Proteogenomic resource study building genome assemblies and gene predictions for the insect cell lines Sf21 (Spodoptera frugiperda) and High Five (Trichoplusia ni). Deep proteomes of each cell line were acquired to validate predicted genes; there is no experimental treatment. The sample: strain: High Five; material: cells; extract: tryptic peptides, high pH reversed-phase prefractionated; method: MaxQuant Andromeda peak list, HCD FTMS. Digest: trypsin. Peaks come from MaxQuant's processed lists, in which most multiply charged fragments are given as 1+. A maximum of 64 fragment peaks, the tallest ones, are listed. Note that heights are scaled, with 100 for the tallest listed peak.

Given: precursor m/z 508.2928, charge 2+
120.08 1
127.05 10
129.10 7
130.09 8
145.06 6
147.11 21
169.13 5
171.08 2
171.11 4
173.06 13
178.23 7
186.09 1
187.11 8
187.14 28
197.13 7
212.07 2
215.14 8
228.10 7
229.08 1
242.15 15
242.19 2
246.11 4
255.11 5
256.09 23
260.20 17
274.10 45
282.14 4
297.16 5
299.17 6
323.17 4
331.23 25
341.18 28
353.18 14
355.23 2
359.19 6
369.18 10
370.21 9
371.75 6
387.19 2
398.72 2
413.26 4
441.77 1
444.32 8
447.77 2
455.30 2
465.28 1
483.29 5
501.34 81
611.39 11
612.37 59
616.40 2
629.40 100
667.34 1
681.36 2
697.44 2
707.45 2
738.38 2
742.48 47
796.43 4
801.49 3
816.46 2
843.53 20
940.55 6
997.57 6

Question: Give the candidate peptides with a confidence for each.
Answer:
- GDTLQGLALK (very strong)

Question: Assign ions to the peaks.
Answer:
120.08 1 ?
127.05 10 ?
129.10 7 y1-H2O
130.09 8 y1-NH3
145.06 6 a2
147.11 21 y1
169.13 5 ?
171.08 2 ?
171.11 4 internal-GL
173.06 13 b2
178.23 7 ?
186.09 1 internal-QG
187.11 8 ?
187.14 28 internal-TL-CO
197.13 7 internal-TL-H2O
212.07 2 ?
215.14 8 internal-TL
228.10 7 ?
229.08 1 ?
242.15 15 internal-LQ
242.19 2 y2-H2O
246.11 4 a3
255.11 5 ?
256.09 23 b3-H2O
260.20 17 y2
274.10 45 b3
282.14 4 ?
297.16 5 ?
299.17 6 internal-LQG
323.17 4 ?
331.23 25 y3
341.18 28 ?
353.18 14 ?
355.23 2 internal-GLAL
359.19 6 a4
369.18 10 b4-H2O
370.21 9 internal-QGLA
371.75 6 y7²⁺
387.19 2 b4
398.72 2 ?
413.26 4 y8-H2O²⁺
441.77 1 ?
444.32 8 y4
447.77 2 ?
455.30 2 ?
465.28 1 ?
483.29 5 ?
501.34 81 y5
611.39 11 ?
612.37 59 y6-NH3
616.40 2 ?
629.40 100 y6
667.34 1 b7-H2O
681.36 2 ?
697.44 2 ?
707.45 2 ?
738.38 2 b8-H2O
742.48 47 y7
796.43 4 ?
801.49 3 ?
816.46 2 ?
843.53 20 y8
940.55 6 y9-H2O
997.57 6 ?

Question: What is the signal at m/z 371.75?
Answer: The annotation at m/z 371.75 is y7²⁺, which stands for the last 7 residues (LQGLALK), charge 2+.

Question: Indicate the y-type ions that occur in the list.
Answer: y1, y2, y3, y4, y5, y6, y7 and y8.